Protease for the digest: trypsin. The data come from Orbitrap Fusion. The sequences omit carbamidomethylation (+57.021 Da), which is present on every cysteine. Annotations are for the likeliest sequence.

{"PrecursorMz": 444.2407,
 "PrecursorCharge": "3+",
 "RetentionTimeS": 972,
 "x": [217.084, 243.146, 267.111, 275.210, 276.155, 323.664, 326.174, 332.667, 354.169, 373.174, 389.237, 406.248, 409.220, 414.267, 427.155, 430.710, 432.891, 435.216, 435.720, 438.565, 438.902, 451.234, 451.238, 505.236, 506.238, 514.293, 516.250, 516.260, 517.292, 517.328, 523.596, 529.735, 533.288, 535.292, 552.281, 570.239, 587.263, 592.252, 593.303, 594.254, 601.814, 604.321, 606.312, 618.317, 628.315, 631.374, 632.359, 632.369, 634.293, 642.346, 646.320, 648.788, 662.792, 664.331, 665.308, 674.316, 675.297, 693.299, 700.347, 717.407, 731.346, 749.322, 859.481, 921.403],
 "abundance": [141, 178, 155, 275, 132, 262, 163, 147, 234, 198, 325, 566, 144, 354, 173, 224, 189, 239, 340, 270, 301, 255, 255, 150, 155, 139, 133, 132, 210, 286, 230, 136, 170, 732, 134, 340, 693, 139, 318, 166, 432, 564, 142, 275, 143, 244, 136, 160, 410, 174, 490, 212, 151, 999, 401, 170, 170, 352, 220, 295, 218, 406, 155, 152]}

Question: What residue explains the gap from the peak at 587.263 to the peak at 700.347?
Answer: The step is 113.084; leucine or isoleucine (L/I) has residue mass 113.084 and matches it.

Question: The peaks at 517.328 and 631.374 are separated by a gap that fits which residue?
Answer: The spacing of 114.046 matches asparagine (N), whose residue mass is 114.043.

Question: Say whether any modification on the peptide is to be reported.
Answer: No, none.

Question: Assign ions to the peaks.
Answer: y2 +EK = 276.155, y3 +I = 389.237, y4 +K = 517.328, y5 +N = 631.374, y7 +DL = 859.481, y10(2+) +DEV = 601.814, b3 +KDE = 373.174, b5 +VD = 587.263, b6 +L = 700.347, y9-18(2+) = 535.292, y10-17(2+) = 593.303, b5-17 = 570.239, precursor-17(3+) = 438.565, precursor-17(3+) isotope = 438.902

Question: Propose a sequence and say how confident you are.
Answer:
* KDEVDLNKIEK (90%)

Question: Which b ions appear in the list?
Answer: b3, b5 and b6.

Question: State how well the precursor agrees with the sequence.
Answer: Calc. m/z 444.2453, error -10.3 ppm.

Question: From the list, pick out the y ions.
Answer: y2, y3, y4, y5, y7 and y10.